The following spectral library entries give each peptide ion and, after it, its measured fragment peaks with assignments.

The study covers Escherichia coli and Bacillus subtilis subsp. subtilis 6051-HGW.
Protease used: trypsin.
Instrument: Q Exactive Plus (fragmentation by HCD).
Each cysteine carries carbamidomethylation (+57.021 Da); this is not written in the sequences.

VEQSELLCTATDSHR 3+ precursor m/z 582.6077
pico 201.1237 intens. 1000 = a2, pico 239.2116 intens. 934, pico 947.4041 intens. 734 = y8, pico 615.2866 intens. 648 = y5, pico 469.2298 intens. 595, pico 686.3283 intens. 584 = b6, pico 267.2073 intens. 576, pico 511.2762 intens. 309
pico 157.1335 intens. 302, pico 398.1946 intens. 294, pico 787.3730 intens. 282 = y7, pico 382.2331 intens. 279, pico 370.1604 intens. 262, pico 140.1436 intens. 247, pico 331.1982 intens. 235, pico 816.4251 intens. 231
pico 217.0817 intens. 205, pico 1539.2499 intens. 193, pico 474.2048 intens. 189 = y8++, pico 269.1496 intens. 187, pico 129.1020 intens. 183, pico 1734.2863 intens. 181, pico 175.1189 intens. 178 = y1, pico 587.2962 intens. 178 = y10++
pico 1060.4973 intens. 178 = b9, pico 573.3067 intens. 175, pico 330.1658 intens. 167 = SEL internal, pico 849.4506 intens. 160, pico 241.1535 intens. 156, pico 120.0803 intens. 151, pico 229.1183 intens. 143 = b2, pico 403.2782 intens. 137
pico 139.7002 intens. 135, pico 199.0713 intens. 132, pico 211.1806 intens. 128, pico 185.1281 intens. 123, pico 209.1983 intens. 118, pico 186.2613 intens. 114
Posterior probability: 99%

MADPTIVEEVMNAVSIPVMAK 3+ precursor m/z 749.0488
pico 545.3104 intens. 1000 = y5, pico 745.4264 intens. 837 = y7, pico 844.4943 intens. 494 = y8, pico 629.2955 intens. 308 = b6, pico 986.4472 intens. 255 = b9, pico 1029.5737 intens. 240 = y10, pico 728.3624 intens. 221 = b7, pico 349.1895 intens. 217 = y3
pico 1085.5167 intens. 215 = b10, pico 318.1106 intens. 210 = b3, pico 915.5312 intens. 186 = y9, pico 658.3936 intens. 177 = y6, pico 1080.6484 intens. 151, pico 611.2841 intens. 134 = b6-H2O, pico 358.1601 intens. 132 = VEE internal, pico 246.0902 intens. 130 = MN internal
pico 175.0897 intens. 126 = a2, pico 857.4048 intens. 125 = b8, pico 328.1675 intens. 124 = PVM internal, pico 399.2061 intens. 120 = PVMA internal, pico 197.1282 intens. 120 = PV internal, pico 1160.6156 intens. 118 = y11, pico 203.0845 intens. 117 = b2, pico 294.1801 intens. 90 = PTI-H2O internal
pico 259.0918 intens. 89 = EE internal, pico 1084.5311 intens. 88, pico 169.1332 intens. 83 = PV-CO internal, pico 218.1496 intens. 82 = y2, pico 543.2645 intens. 82, pico 312.1906 intens. 82 = PTI internal, pico 229.1176 intens. 82 = VE internal, pico 230.0765 intens. 80
pico 317.1270 intens. 79 = MNA internal, pico 773.3492 intens. 76, pico 411.2635 intens. 66, pico 669.3433 intens. 66 = PTIVEE internal, pico 642.4271 intens. 63, pico 768.4121 intens. 62, pico 371.1728 intens. 62, pico 158.0917 intens. 54 = NA-CO internal
pico 702.3062 intens. 54, pico 181.0970 intens. 54 = PT-H2O internal, pico 498.1994 intens. 54 = b5-H2O, pico 409.2069 intens. 52, pico 516.2085 intens. 51 = b5, pico 1067.5095 intens. 49 = b10-H2O, pico 285.1556 intens. 48 = NAV internal, pico 201.1228 intens. 48 = y2-NH3
pico 1028.5033 intens. 48, pico 540.8289 intens. 48, pico 784.3720 intens. 46, pico 457.2279 intens. 46 = VEEV internal, pico 296.1241 intens. 45, pico 855.5400 intens. 45, pico 186.0871 intens. 45 = NA internal, pico 343.1600 intens. 44
pico 542.7675 intens. 42, pico 883.4501 intens. 41, pico 345.1576 intens. 40 = VMN internal, pico 1401.6298 intens. 40 = b13, pico 199.1071 intens. 40 = PT internal, pico 581.3135 intens. 39, pico 493.7251 intens. 38, pico 968.4310 intens. 37 = b9-H2O
Posterior probability: 99%